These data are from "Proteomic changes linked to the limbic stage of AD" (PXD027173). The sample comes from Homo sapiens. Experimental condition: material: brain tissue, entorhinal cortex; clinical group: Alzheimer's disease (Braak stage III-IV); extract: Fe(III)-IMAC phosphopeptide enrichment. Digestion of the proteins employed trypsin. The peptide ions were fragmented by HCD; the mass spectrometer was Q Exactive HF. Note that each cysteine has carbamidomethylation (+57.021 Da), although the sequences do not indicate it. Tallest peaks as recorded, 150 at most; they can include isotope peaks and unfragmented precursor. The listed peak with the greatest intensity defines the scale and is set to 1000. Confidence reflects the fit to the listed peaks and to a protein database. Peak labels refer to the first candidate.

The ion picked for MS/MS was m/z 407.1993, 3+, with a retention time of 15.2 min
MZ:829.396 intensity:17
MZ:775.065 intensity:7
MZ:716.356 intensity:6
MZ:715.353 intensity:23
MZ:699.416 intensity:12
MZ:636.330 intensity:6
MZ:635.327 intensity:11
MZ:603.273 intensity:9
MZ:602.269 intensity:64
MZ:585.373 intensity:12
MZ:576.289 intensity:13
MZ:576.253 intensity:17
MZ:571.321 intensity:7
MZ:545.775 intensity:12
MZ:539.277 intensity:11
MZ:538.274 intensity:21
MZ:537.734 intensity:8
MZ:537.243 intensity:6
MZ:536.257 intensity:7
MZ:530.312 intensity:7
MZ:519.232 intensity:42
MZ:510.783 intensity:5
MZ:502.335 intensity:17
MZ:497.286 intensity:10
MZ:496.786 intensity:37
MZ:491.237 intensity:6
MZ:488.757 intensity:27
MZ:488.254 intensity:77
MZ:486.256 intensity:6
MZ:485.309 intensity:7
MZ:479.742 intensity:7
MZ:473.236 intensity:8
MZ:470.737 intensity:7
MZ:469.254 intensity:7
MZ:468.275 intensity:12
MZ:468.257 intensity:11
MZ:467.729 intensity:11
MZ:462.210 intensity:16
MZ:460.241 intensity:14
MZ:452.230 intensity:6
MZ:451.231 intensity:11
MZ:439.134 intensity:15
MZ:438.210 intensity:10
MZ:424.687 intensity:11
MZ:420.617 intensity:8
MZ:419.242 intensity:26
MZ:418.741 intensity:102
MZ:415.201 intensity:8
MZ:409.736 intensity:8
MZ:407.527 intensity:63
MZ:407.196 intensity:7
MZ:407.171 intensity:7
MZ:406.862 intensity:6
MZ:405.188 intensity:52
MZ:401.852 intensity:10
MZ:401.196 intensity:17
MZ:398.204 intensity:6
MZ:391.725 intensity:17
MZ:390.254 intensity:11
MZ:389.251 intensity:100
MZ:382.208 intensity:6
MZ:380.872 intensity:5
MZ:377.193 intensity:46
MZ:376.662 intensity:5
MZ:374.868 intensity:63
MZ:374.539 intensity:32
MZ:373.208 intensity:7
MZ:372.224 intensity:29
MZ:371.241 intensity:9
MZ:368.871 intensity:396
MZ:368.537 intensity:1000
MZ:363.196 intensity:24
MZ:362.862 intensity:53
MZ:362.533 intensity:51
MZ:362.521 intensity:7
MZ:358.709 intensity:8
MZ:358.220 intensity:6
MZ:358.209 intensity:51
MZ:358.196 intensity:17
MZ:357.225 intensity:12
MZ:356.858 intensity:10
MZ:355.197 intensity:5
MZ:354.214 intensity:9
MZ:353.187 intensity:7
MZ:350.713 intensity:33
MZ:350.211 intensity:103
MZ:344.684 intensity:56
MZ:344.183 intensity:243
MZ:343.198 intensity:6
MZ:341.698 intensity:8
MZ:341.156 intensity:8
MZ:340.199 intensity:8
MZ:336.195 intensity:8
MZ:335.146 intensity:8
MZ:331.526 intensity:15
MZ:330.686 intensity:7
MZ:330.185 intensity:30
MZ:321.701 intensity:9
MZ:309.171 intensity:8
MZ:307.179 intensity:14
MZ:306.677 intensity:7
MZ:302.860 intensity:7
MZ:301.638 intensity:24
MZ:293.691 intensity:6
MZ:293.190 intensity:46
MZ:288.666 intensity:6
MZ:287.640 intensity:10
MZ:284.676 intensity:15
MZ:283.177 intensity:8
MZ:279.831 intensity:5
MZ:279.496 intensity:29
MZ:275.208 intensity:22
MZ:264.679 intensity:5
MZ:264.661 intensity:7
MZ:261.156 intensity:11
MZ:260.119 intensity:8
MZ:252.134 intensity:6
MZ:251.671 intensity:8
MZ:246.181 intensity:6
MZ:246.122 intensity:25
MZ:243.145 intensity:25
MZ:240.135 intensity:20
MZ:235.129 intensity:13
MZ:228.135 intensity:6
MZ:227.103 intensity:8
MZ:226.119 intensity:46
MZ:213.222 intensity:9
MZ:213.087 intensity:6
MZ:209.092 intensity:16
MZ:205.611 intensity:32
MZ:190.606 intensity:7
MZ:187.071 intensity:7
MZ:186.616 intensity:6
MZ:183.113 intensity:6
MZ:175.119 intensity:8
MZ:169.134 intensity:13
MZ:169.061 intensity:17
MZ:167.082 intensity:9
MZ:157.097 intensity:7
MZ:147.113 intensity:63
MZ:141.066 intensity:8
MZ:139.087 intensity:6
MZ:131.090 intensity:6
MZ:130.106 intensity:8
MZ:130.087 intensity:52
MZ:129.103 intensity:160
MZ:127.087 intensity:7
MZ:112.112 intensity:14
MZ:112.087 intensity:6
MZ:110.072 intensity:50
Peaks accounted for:
110.072 immonium H
129.103 y1-H2O
130.087 y1-NH3
130.106 y1-H2O 13C
131.090 y1-NH3 13C
147.113 y1
169.061 b2-H2O
186.616 y3-NH3++
187.071 b2
251.671 y4++
260.119 b6-H2O++
275.208 y2
293.190 y5-H3PO4++
293.691 y5-H3PO4++ 13C
321.701 y6-H3PO4++
350.211 y7-H3PO4++
350.713 y7-H3PO4++ 13C
371.241 y3-H2O
372.224 y3-NH3
374.539 precursor-H3PO4+++
389.251 y3
390.254 y3 13C
401.196 precursor-H2O+++
405.188 b4-H2O
418.741 y8-H3PO4++
419.242 y8-H3PO4++ 13C
462.210 b5-H2O
467.729 y8++
468.275 y9-H3PO4++
485.309 y4-NH3
488.254 b10-H3PO4++
488.757 b10-H3PO4++ 13C
496.786 y10-H3PO4++
497.286 y10-H3PO4++ 13C
502.335 y4
519.232 b6-H2O
537.243 b6
545.775 y10++
585.373 y5-H3PO4
699.416 y7-H3PO4
Sequences that fit:
* EGVHGGT(+79.97)LNKK [99%]
Mods: phosphorylation on T7; Formula: C48H83N16O19P; Theoretical neutral mass: 1218.5758 Da; Share of listed intensity explained: 29%; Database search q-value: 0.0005; Protein: Isoform IIb of Profilin-2 (PFN2, P35080-2); Observed mass: 1218.576 Da